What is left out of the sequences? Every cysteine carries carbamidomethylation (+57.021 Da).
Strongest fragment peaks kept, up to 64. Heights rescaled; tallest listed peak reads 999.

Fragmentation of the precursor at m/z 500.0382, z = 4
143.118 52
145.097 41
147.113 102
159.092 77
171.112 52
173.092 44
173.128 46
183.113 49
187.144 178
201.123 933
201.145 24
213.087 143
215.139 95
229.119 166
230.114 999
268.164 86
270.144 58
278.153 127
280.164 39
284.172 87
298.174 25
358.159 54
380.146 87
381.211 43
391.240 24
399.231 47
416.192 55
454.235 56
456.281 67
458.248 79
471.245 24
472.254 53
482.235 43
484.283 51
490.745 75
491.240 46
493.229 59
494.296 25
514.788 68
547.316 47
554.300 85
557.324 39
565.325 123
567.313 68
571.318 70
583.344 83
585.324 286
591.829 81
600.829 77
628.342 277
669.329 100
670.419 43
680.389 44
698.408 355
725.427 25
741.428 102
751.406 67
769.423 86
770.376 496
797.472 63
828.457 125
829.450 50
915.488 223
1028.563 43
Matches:
#1 KVDLEIVATLSSLGSSIHK (confident, 99%)
Modified residues: none; Matched intensity: 33%; Bonds covered: 13 of 18; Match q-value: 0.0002; Observed mass: 1996.124 Da
Fragment ions: 147.113: y1, 284.172: y2, 358.159: int. DLE, 456.281: b4, 458.248: y9++, 471.245: int. DLEI, 484.283: y4, 514.788: y10++, 554.300: y5-NH3, 567.313: b5-H2O, 571.318: y5, 585.324: b5, 591.829: y12-H2O++, 600.829: y12++, 628.342: y6, 680.389: b6-H2O, 698.408: b6, 741.428: y7, 797.472: b7, 828.457: y8, 915.488: y9, 1028.563: y10

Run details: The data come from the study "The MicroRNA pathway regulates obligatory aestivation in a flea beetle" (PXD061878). Derived from Psylliodes chrysocephalus. Proteins were subjected to digestion with trypsin. Fragmentation: HCD; instrument: Q Exactive.